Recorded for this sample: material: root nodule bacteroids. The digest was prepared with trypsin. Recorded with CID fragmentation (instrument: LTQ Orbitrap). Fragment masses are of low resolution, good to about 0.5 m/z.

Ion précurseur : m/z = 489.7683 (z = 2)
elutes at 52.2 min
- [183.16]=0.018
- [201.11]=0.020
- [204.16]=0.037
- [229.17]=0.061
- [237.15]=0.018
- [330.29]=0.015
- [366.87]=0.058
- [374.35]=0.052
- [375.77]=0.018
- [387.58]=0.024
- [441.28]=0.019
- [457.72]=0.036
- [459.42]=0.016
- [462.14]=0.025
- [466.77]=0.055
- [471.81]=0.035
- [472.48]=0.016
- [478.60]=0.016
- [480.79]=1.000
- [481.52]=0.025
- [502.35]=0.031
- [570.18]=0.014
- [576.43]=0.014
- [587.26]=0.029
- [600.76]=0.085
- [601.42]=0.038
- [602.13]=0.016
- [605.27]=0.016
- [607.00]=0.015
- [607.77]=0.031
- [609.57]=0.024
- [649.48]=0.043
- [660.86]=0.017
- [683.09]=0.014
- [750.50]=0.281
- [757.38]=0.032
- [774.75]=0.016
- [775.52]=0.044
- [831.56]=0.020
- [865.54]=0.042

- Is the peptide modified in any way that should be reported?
  No, none to report.

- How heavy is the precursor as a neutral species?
  That works out to 977.522 Da: (m/z − 1.00728) × 2.

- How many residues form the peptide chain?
  9 residues in total.

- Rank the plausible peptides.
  {"IDTFQGIGK": "99%"}

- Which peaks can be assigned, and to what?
  480.79 prec-H2O^2+, 750.50 y_7, 229.17 b_2, 374.35 y_4, 775.52 b_7, 649.48 y_6, 865.54 y_8, 204.16 y_2, 757.38 b_7-H2O, 502.35 y_5, 201.11 a_2